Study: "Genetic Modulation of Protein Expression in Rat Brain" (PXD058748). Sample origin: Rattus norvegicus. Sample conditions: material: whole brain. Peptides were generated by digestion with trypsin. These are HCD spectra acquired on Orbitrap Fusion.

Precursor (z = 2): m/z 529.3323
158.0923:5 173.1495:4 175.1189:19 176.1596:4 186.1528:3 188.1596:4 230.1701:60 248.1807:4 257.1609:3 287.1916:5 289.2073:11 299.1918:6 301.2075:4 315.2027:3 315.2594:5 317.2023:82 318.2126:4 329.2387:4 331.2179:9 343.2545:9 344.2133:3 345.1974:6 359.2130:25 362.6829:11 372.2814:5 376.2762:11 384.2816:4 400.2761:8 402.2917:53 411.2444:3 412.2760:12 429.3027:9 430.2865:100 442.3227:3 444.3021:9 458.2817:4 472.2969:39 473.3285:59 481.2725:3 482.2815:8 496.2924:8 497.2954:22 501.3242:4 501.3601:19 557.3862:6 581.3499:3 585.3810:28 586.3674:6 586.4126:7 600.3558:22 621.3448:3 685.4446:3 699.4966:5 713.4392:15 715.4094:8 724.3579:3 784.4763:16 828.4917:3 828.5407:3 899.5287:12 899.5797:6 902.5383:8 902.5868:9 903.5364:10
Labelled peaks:
| m/z | ion |
|---|---|
| 175.1189 | y1 |
| 586.3674 | y5 |
| 715.4094 | y6 |
| 343.2545 | b1 |
| 472.2969 | b2 |
| 600.3558 | b3 |
| 713.4392 | b4 |
| 784.4763 | b5 |
| 158.0923 | y1-NH3 |
| 257.1609 | y2-NH3 |
| 315.2594 | a1 |
| 444.3021 | a2 |
| 685.4446 | a4 |
| 230.1701 | tag ion |
Match: [TMT6plex]-IEQLAVR
P(correct): 98%
PTMs: a TMT 6/10/11-plex tag on the N-terminus | Elemental formula: C44[13C]4H85N12[15N]O13 | Theoretical neutral mass: 1056.6494 Da | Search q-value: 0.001 | Measured neutral mass: 1056.650 Da | Residues whose order the peaks leave open: none